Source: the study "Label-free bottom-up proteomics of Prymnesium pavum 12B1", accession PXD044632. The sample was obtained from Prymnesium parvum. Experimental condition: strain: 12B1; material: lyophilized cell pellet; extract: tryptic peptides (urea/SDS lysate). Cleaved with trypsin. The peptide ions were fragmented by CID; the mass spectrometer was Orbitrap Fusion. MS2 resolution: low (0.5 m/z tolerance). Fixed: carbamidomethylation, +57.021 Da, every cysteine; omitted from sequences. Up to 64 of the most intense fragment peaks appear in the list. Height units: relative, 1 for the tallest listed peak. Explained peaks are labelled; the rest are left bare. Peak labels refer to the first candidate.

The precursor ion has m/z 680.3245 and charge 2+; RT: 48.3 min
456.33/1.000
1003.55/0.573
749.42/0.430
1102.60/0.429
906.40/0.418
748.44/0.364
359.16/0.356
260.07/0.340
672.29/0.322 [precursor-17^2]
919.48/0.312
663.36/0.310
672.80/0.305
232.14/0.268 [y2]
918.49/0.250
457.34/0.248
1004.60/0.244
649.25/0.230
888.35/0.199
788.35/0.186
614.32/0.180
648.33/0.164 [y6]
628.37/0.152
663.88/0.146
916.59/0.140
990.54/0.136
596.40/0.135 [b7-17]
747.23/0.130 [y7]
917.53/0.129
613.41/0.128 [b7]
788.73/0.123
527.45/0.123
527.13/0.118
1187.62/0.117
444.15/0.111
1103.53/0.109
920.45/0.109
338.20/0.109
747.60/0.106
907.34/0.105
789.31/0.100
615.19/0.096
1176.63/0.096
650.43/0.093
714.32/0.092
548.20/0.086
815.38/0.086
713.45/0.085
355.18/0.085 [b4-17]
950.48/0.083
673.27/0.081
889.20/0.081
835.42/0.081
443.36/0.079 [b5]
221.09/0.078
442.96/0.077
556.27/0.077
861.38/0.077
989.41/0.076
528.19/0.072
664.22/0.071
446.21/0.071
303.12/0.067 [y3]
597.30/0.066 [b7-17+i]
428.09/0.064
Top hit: GQDAAGIVTEDAGR
Est. probability: 0.90
Chemical formula: C54H90N18O23; Calculated mass: 1358.6426 Da; Bond coverage: 5 of 13; Source protein: Amidophosphoribosyltransferase (AB1Y20_022375, A0AB34JIM6); Position in protein: 53-66; Species: Prymnesium parvum; Measured neutral mass: 1358.634 Da; Residues whose order the peaks leave open: G1-A5, G6-I7, T9-D11, G13-R14